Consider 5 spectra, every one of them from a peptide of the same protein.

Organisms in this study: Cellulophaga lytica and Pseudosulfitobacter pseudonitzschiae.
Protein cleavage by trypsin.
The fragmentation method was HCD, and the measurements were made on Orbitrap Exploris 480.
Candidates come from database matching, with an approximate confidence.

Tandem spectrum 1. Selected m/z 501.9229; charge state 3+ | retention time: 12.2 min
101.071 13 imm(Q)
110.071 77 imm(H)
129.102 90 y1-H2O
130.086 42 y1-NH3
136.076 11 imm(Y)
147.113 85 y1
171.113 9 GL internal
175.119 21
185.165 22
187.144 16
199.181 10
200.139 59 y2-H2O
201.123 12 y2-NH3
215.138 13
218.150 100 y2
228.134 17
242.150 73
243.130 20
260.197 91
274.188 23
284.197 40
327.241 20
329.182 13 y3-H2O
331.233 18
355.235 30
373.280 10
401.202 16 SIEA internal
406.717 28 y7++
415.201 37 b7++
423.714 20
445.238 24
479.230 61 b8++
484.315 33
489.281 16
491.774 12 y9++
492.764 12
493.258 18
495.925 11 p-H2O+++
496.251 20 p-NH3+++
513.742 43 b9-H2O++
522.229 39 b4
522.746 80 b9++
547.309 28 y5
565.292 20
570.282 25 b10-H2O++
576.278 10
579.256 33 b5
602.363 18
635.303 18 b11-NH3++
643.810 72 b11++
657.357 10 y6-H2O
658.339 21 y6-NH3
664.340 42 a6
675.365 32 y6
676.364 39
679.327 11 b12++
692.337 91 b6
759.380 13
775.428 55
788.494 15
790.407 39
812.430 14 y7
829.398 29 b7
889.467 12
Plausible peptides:
  RYSDGLHQSIEAK (prob. 0.99)

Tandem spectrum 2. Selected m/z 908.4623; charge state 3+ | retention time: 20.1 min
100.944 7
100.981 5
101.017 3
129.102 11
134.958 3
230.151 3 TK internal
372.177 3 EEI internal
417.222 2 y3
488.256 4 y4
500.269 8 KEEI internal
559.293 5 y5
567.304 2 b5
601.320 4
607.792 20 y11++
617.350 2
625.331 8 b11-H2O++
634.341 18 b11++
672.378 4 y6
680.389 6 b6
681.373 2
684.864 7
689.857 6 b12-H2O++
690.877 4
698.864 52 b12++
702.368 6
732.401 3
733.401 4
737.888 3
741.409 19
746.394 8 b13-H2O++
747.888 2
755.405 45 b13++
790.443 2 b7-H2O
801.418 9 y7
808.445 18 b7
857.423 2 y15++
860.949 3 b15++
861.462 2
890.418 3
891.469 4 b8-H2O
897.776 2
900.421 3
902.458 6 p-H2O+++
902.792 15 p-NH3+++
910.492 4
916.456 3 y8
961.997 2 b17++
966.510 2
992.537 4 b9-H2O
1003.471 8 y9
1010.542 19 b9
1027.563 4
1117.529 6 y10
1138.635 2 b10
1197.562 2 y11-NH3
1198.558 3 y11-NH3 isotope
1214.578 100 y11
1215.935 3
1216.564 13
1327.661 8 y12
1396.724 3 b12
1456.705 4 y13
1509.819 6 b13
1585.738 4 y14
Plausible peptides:
  RPQANLQTTKEEIPNSDELAAQNR (prob. 0.99)

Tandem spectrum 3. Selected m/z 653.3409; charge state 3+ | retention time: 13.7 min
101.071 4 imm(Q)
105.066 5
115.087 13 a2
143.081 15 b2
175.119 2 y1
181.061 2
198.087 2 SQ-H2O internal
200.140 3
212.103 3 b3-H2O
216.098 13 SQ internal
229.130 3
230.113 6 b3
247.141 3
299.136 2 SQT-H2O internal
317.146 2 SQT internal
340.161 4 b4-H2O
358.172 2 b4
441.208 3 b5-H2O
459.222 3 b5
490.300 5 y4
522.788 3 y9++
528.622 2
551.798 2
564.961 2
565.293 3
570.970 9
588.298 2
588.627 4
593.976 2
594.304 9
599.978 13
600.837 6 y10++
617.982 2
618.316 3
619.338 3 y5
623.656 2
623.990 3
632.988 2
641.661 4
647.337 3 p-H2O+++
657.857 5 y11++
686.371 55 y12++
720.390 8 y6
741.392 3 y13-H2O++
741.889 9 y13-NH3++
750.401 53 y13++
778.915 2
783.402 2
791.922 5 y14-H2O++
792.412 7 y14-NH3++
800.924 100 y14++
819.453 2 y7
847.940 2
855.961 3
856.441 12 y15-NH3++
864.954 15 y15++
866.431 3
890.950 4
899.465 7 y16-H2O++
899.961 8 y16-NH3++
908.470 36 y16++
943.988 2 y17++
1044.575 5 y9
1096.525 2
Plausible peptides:
  AASQTQGNRPQVTETITR (prob. 0.99)

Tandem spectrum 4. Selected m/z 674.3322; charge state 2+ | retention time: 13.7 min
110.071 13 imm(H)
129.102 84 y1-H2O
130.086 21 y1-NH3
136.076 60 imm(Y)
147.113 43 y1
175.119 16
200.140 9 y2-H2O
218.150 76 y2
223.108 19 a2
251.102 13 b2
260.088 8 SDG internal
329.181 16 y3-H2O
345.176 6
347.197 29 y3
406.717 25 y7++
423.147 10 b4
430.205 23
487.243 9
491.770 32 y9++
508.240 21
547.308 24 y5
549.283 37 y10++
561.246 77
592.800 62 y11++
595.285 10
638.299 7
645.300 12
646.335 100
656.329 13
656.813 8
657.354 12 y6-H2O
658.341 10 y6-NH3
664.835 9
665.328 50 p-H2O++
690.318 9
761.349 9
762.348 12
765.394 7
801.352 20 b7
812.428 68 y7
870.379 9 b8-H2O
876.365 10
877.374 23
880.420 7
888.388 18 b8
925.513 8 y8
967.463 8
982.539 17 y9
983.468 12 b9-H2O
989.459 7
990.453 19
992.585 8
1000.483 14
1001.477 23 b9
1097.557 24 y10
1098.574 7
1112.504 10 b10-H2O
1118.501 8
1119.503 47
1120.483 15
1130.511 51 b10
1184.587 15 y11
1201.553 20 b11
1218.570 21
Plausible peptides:
  YSDGLHQSIEAK (prob. 0.99)
Likely co-fragmented peptide: KVEIDAEADAER (2+, m/z 673.33): y1 175.12, y7 761.35, y8 876.37, y9 989.46, y10 1118.50

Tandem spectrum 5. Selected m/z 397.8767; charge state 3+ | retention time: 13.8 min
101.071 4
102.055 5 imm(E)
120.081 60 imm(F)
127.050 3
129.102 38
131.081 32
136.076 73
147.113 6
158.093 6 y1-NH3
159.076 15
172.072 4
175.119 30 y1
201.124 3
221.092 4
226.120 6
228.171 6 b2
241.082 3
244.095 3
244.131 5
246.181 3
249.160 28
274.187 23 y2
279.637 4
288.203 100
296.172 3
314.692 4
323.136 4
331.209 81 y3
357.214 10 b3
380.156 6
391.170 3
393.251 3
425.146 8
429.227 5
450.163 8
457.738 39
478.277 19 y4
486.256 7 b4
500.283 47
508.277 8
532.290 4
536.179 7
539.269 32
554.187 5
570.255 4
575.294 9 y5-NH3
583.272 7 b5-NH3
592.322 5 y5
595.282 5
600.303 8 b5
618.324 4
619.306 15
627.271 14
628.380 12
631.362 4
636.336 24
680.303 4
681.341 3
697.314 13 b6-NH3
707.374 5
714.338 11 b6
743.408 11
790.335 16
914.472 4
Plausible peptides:
  KVEENNFGVR (prob. 0.99)
Likely co-fragmented peptide: SAQDFVK (2+, m/z 397.71): y1 147.11, b2 159.08, y2 246.18, y3 393.25, y4 508.28, y5 636.34, y6 707.37

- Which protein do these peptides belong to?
  Protein translocase subunit SecA (secA, F0RFD6, Cellulophaga lytica).

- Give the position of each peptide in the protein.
  RYSDGLHQSIEAK (528-540), YSDGLHQSIEAK (529-540), KVEENNFGVR (784-793), RPQANLQTTKEEIPNSDELAAQNR (1036-1059), AASQTQGNRPQVTETITR (1060-1077).

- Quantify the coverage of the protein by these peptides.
  65 of 1120 residues covered (6%).